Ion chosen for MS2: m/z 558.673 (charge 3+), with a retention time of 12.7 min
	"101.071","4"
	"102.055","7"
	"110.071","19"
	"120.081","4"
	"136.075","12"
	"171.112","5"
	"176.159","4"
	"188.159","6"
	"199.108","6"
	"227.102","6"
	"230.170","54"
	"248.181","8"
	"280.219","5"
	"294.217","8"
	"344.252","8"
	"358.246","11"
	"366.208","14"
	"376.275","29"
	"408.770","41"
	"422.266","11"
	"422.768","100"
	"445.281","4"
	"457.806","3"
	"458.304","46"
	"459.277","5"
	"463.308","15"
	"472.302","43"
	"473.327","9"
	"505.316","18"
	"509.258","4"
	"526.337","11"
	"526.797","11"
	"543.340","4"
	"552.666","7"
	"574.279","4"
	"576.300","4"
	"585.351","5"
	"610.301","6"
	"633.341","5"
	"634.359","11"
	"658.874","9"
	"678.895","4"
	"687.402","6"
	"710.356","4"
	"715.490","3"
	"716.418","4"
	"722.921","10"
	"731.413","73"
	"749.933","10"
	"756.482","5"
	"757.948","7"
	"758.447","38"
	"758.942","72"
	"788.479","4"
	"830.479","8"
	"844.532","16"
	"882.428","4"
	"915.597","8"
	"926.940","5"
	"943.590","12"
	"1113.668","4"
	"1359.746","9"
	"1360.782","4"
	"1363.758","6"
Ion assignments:
ion	m/z
y1 +K(+229.16)	376.275
y2 +E	505.316
y3 +E	634.359
y4 +P	731.413
y4++	366.208
y5 +V	830.479
b1++ +(+229.16)-K(+229.16)	294.217
b2 +Q	715.490
b2++	358.246
b3 +E	844.532
b3++	422.768
b4 +V	943.590
b4++	472.302
b6++ +PE	585.351
a4	915.597
precursor-H2O+++	552.666
immonium Q	101.071
immonium E	102.055
cleaved tag	230.170
Call: (+229.16)-K(+229.16)QEVPEEK(+229.16)
Chance of being right: 0.99
Modified residues: a TMT 6/10/11-plex tag on the N-terminus, a TMT 6/10/11-plex tag on K1 and a TMT 6/10/11-plex tag on K8 | Formula: C66[13C]12H131N14[15N]3O22 | Taxon: Gallus gallus

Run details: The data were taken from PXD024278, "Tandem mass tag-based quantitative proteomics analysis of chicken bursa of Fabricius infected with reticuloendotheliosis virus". The sample is from Gallus gallus. Experimental condition: strain: specific-pathogen-free chicken; material: bursa of Fabricius; fraction: 5. The digestion used trypsin. The peptide ions were fragmented by HCD; the mass spectrometer was Q Exactive Plus.